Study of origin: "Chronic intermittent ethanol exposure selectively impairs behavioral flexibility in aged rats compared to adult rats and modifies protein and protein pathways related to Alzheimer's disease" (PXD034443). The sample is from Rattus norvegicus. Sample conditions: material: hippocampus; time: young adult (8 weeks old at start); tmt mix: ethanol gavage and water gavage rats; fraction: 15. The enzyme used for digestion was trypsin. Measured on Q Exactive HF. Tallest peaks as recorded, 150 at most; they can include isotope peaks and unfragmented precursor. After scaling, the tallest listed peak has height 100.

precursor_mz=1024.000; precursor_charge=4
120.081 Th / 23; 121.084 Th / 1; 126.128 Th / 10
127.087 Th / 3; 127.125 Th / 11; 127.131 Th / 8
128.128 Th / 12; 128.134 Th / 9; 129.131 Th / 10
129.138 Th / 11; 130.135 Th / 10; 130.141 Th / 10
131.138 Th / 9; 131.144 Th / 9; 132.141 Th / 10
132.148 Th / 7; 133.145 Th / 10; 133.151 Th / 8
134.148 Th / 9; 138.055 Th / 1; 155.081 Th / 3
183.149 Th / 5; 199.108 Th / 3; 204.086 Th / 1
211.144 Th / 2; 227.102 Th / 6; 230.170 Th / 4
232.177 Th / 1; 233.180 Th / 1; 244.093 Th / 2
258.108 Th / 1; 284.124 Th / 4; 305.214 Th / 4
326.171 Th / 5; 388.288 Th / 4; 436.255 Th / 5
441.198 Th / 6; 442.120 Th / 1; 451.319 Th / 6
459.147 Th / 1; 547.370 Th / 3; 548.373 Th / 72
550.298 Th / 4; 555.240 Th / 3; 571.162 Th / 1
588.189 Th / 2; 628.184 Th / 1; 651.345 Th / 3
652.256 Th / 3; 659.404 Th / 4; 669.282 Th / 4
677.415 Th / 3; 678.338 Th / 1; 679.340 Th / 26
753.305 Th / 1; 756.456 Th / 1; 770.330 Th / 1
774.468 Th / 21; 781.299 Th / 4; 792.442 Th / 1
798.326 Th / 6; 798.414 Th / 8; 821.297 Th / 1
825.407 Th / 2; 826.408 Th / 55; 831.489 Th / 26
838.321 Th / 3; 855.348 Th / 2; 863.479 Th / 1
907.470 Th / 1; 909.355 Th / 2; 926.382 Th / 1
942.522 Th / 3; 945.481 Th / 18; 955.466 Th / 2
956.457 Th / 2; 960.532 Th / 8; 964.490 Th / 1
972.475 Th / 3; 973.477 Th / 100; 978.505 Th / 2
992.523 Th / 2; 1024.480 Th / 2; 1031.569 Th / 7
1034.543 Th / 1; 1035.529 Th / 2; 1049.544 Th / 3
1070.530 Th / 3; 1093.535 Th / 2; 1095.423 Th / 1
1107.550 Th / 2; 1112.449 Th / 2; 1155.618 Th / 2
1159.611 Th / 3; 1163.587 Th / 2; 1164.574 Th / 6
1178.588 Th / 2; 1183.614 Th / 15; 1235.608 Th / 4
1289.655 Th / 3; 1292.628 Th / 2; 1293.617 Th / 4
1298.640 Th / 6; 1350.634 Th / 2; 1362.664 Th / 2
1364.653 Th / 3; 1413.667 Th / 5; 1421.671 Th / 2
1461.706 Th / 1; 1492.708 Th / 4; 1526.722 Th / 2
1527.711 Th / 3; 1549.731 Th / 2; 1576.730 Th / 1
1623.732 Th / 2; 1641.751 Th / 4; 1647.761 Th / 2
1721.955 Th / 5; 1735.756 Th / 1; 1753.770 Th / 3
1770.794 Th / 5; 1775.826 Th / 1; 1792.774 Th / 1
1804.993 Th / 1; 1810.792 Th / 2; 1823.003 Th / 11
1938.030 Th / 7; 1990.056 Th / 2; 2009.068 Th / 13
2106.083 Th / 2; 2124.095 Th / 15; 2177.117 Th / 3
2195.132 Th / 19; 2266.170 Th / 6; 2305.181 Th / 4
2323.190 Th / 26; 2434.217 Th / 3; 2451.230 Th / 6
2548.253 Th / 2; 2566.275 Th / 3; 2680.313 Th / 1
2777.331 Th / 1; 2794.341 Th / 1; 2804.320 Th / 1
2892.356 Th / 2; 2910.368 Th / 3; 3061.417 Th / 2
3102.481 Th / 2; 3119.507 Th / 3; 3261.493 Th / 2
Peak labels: Imm-F = 120.081 | Imm-F isotope = 121.084 | reporter ion = 126.128 | internal GP-CO = 127.087 | reporter ion = 127.125 | reporter ion = 127.131 | reporter ion = 128.128 | reporter ion = 128.134 | reporter ion = 129.131 | reporter ion = 129.138 | reporter ion = 130.135 | reporter ion = 130.141 | reporter ion = 131.138 | reporter ion = 131.144 | reporter ion = 132.141 | reporter ion = 132.148 | reporter ion = 133.145 | reporter ion = 133.151 | reporter ion = 134.148 | internal GP = 155.081 | internal PI-CO = 183.149 | internal PE-CO = 199.108 | internal PI = 211.144 | internal PE = 227.102 | internal NE = 244.093 | internal EGA = 258.108 | internal EGP = 284.124 | intact tag = 305.214 | internal PID = 326.171 | b1+ = 436.255 | internal PIDD = 441.198 | y1+ = 451.319 | internal DDNN = 459.147 | y2+ = 548.373 | b2+ = 550.298 | internal PIDDN = 555.240 | a3+ = 651.345 | y3-H2O+ = 659.404 | internal PIDDNN = 669.282 | y3+ = 677.415 | b3+ = 679.340 | y4-H2O+ = 756.456 | y4+ = 774.468 | internal TK(+304.21)EE = 792.442 | a4+ = 798.414 | b4+ = 826.408 | y5+ = 831.489 | y6-H2O+ = 942.522 | a5+ = 945.481 | b5-H2O+ = 955.466 | b5-NH3+ = 956.457 | y6+ = 960.532 | b5+ = 973.477 | y7+ = 1031.569 | b6+ = 1070.530 | a7+ = 1155.618 | b7+ = 1183.614 | y9+ = 1289.655 | b8+ = 1298.640 | b9+ = 1413.667 | b10+ = 1527.711 | b11-H2O+ = 1623.732 | b11+ = 1641.751 | y10+ = 1721.955 | b12-NH3+ = 1753.770 | b12+ = 1770.794 | y11-H2O+ = 1804.993 | b13-NH3+ = 1810.792 | y11+ = 1823.003 | y12+ = 1938.030 | y13+ = 2009.068 | y14-H2O+ = 2106.083 | y14+ = 2124.095 | y15-H2O+ = 2177.117 | y15+ = 2195.132 | y16+ = 2266.170 | y17-H2O+ = 2305.181 | y17+ = 2323.190 | y18-H2O+ = 2434.217 | y19-H2O+ = 2548.253 | y19+ = 2566.275 | y20+ = 2680.313 | y21-H2O+ = 2777.331 | b20+ = 2804.320 | y22-H2O+ = 2892.356 | y22+ = 2910.368
Likeliest peptide: (+304.21)-MNEFFPIDDNNEGAADADTK(+304.21)EEAEGPEPK(+304.21) (confidence 99%)
Theoretical neutral mass: 4091.9728 Da
Backbone bonds with an ion: 27 of 28
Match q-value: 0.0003
Protein: Mono-ADP ribosylhydrolase 2 (Macrod2, A0A8I5ZYG2)
Protein's organism: Rattus norvegicus
Observed mass: 4091.971 Da
Residues the ladder does not order: none